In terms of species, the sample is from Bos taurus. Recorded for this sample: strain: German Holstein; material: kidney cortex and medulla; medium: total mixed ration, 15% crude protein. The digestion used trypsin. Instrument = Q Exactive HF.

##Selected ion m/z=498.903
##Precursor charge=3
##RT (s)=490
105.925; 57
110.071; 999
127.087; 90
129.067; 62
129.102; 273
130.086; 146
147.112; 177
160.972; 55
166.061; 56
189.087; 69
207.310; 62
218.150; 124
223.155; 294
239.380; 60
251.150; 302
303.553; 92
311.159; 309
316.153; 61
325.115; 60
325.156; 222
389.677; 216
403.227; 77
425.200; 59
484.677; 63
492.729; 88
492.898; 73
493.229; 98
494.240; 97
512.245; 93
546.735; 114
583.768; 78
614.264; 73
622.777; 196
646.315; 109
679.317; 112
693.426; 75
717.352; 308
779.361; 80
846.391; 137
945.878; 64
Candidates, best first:
  HLSSSHEANEGQAK, almost certain, 99%
Matched intensity: 75%
Bond coverage: 9 of 13
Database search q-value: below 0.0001
Protein match: Phosphatase and actin regulator 4 (PHACTR4, F1MCY2)
Species: Bos taurus
Observed mass: 1493.687 Da
Identified fragments: immonium H 110.071, y1-18 129.102, y1-17 130.086, y1 147.112, y2 218.150, a2 223.155, b2 251.150, b6-18^2+ 316.153, b6^2+ 325.156, b7^2+ 389.677, y4 403.227, b8^2+ 425.200, parent-18^3+ 492.898, parent-17^3+ 493.229, b5-18 494.240, b5 512.245, b10^2+ 546.735, y12-17^2+ 614.264, y12^2+ 622.777, y6 646.315, y13^2+ 679.317, y7 717.352, y8 846.391